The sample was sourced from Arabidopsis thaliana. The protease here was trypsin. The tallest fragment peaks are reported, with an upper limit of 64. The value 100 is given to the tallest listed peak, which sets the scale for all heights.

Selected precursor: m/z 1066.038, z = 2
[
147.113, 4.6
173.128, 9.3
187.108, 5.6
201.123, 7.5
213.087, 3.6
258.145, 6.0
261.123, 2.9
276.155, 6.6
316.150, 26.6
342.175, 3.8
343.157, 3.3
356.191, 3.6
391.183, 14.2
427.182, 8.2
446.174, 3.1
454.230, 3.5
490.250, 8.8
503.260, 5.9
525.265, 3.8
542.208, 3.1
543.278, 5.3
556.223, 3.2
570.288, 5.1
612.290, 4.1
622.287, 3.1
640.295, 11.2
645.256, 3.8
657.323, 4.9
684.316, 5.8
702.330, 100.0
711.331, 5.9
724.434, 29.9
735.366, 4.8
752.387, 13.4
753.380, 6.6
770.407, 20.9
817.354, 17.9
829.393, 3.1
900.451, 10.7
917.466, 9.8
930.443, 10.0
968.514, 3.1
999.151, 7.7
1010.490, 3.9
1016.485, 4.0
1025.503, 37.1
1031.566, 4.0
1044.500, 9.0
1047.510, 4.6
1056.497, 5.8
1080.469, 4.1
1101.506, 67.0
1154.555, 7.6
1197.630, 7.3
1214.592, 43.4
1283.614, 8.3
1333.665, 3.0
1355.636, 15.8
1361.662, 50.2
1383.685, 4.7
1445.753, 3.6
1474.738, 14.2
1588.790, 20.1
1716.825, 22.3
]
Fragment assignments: 147.113 = y1 +K, 276.155 = y2 +E, 391.183 = y3 +D, 490.250 = y4 +V, 702.330 = y6 +PD, 817.354 = y7 +D, 930.443 = y8 +L, 1044.500 = y9 +N, 1101.506 = y10 +G, 1214.592 = y11 +I, 1361.662 = y12 +F, 1474.738 = y13 +L, 1588.790 = y14 +N, 1716.825 = y16 +GA, 201.123 = b2 +SL, 316.150 = b3 +D, 543.278 = b6 +VGA, 657.323 = b7 +N, 770.407 = b8 +L, 917.466 = b9 +F, 258.145 = y2-H2O, 684.316 = y6-H2O, 454.230 = b5-H2O, 525.265 = b6-H2O, 640.295 = b7-NH3, 752.387 = b8-H2O, 753.380 = b8-NH3, 900.451 = b9-NH3, 173.128 = a2, 213.087 = internal DP, 342.175 = internal VGAN, 356.191 = internal GANL, 427.182 = internal DPDV, 556.223 = internal PDVDE
Best match: SLDVGANLFIGNLDPDVDEK
ID confidence: 0.99
Alternatives: none found
Calculated mass: 2130.0481 Da
Explained intensity: 73%
Cleavages seen: 16 of 19